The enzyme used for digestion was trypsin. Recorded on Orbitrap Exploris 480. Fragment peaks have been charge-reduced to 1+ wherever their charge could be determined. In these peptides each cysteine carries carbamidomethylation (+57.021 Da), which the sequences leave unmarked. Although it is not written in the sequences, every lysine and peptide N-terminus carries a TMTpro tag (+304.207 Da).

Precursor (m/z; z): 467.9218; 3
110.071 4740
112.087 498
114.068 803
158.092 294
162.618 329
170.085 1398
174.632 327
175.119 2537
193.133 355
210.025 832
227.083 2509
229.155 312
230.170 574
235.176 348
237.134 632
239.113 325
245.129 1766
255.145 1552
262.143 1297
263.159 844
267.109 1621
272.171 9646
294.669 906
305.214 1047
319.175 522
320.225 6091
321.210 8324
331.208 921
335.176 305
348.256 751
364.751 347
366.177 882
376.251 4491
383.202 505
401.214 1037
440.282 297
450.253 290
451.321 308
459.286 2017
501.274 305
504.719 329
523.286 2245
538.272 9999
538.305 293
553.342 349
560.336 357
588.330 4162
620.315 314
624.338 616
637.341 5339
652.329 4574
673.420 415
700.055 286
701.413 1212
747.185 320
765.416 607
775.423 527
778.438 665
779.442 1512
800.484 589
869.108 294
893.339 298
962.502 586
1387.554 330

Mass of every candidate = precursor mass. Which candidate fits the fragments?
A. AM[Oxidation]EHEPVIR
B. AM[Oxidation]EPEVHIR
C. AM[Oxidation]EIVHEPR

(C)
Count the b and y ions that match: 4 for A, 4 for B and 11 for C.

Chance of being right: 0.99
Identified fragments:
| m/z | ion |
|---|---|
| 110.07 | imm(H) |
| 112.09 | imm(R-NH3) |
| 158.09 | y1-NH3 |
| 175.12 | y1 |
| 237.13 | int VH |
| 239.11 | int HE-CO |
| 255.15 | y2-NH3 |
| 267.11 | int HE |
| 272.17 | y2 |
| 305.21 | tag ion |
| 319.18 | y5++ |
| 348.26 | a1 |
| 366.18 | int VHE |
| 376.25 | b1 |
| 383.20 | y3-H2O |
| 401.21 | y3 |
| 459.29 | b2-CH4SO |
| 501.27 | b6++ |
| 523.29 | b2 |
| 538.27 | y4 |
| 588.33 | b3-CH4SO |
| 620.32 | y5-NH3 |
| 624.34 | a3 |
| 637.34 | y5 |
| 652.33 | b3 |
| 701.41 | b4-CH4SO |
| 765.42 | b4 |
| 800.48 | b5-CH4SO |
| 962.50 | y8-CH4SO |